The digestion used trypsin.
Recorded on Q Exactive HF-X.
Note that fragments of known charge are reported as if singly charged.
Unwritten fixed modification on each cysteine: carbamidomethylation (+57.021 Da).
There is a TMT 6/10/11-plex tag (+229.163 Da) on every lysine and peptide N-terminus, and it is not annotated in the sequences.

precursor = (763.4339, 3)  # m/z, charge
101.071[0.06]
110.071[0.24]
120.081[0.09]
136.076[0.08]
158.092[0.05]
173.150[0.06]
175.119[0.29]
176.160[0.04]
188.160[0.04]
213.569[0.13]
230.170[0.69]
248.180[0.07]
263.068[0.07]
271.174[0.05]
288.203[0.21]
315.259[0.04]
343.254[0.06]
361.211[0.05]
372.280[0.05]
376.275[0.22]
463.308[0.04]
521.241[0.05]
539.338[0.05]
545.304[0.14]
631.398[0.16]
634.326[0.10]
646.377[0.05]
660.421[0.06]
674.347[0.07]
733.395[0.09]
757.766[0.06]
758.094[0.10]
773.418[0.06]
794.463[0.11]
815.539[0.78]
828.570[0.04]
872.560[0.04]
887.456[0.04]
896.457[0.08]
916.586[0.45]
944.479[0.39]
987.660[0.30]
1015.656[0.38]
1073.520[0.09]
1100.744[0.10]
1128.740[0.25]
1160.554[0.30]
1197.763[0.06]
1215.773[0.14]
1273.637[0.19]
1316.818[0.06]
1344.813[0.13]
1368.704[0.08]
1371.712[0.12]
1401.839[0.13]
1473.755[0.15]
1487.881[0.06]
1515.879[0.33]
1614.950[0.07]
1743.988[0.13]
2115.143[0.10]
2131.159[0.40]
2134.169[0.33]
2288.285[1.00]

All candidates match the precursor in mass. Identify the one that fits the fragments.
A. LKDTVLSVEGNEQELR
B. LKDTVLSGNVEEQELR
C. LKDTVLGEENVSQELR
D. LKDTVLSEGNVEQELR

LKDTVLSEGNVEQELR, listed as D. Matched fragment ions of the b and y series: 16 for A, 16 for B, 12 for C and 22 for D.

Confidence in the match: firm
Matched peaks: {"101.071": "Imm-Q", "158.092": "y1-NH3", "175.119": "y1", "230.170": "intact tag", "271.174": "y2-NH3", "288.203": "y2", "315.259": "a1", "343.254": "b1", "545.304": "y4", "674.347": "y5", "773.418": "y6", "815.539": "b3", "887.456": "y7", "916.586": "b4", "944.479": "y8", "987.660": "a5", "1015.656": "b5", "1073.520": "y9", "1100.744": "a6", "1128.740": "b6", "1160.554": "y10", "1197.763": "b7-H2O", "1215.773": "b7", "1273.637": "y11", "1316.818": "a8", "1344.813": "b8", "1401.839": "b9", "1473.755": "y13", "1487.881": "a10", "1515.879": "b10", "1614.950": "b11", "1743.988": "b12", "2288.285": "precursor"}